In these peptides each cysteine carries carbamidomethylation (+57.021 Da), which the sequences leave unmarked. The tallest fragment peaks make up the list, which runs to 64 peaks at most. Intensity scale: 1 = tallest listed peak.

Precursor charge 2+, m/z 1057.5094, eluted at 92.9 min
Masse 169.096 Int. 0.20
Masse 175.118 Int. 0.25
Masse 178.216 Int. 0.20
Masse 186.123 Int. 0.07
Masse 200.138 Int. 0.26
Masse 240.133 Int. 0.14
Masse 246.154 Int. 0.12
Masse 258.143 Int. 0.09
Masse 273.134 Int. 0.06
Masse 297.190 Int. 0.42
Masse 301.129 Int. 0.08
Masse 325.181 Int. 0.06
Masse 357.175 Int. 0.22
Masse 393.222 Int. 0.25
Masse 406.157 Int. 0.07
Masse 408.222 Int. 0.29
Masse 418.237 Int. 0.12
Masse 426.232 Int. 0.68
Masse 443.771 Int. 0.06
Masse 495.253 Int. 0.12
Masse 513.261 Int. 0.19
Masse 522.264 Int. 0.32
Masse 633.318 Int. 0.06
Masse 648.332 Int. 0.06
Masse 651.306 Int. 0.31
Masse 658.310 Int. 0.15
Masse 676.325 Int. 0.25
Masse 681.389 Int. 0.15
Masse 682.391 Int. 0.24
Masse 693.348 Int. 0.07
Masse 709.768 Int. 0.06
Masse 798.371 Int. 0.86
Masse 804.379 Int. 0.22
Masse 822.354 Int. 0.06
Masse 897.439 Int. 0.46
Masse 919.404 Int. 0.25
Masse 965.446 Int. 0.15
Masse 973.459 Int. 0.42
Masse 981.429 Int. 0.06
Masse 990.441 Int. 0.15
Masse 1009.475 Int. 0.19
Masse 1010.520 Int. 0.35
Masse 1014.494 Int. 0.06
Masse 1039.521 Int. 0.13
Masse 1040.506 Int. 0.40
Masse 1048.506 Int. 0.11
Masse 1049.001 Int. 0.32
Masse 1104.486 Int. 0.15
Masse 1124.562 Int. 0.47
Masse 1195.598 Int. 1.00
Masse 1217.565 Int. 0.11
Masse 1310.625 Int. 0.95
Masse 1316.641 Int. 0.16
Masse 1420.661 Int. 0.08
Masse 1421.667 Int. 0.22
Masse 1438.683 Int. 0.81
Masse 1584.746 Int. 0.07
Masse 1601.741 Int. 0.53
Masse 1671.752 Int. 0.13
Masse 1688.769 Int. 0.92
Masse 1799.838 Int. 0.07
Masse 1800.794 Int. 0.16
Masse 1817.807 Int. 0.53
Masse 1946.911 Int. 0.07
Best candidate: PAKESYQDANLVFEEFAR
Confidence: 0.98
Mods: none | Chemical formula: C95H140N24O31 | Monoisotopic mass: 2113.0116 Da | Precursor mass error: -3.5 ppm | Bonds covered: 16 of 17 | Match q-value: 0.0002 | Taxon: Homo sapiens | Order taken from the database: P1-A2
Matched peaks:
| m/z | ion |
|---|---|
| 169.096 | b2 |
| 175.118 | y1 |
| 200.138 | AK internal |
| 240.133 | KE-H2O internal |
| 246.154 | y2 |
| 258.143 | KE internal |
| 297.190 | b3 |
| 393.222 | y3 |
| 406.157 | FEE internal |
| 408.222 | b4-H2O |
| 426.232 | b4 |
| 495.253 | b5-H2O |
| 513.261 | b5 |
| 522.264 | y4 |
| 648.332 | a6 |
| 651.306 | y5 |
| 658.310 | b6-H2O |
| 676.325 | b6 |
| 798.371 | y6 |
| 804.379 | b7 |
| 897.439 | y7 |
| 919.404 | b8 |
| 973.459 | y16²⁺ |
| 990.441 | b9 |
| 1010.520 | y8 |
| 1048.506 | prec-H2O²⁺ |
| 1049.001 | prec-NH3²⁺ |
| 1104.486 | b10 |
| 1124.562 | y9 |
| 1195.598 | y10 |
| 1217.565 | b11 |
| 1310.625 | y11 |
| 1316.641 | b12 |
| 1420.661 | y12-H2O |
| 1421.667 | y12-NH3 |
| 1438.683 | y12 |
| 1601.741 | y13 |
| 1671.752 | y14-NH3 |
| 1688.769 | y14 |
| 1800.794 | y15-NH3 |
| 1817.807 | y15 |

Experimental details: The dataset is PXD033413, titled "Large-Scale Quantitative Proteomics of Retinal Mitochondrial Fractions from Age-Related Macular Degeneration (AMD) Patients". The material is from Homo sapiens. Sample details: material: retinal pigment epithelium, organelle-enriched fraction; clinical group: early AMD (Minnesota Grading System stage 2). Proteolysis: trypsin. For these measurements the instrument was Orbitrap Fusion Lumos.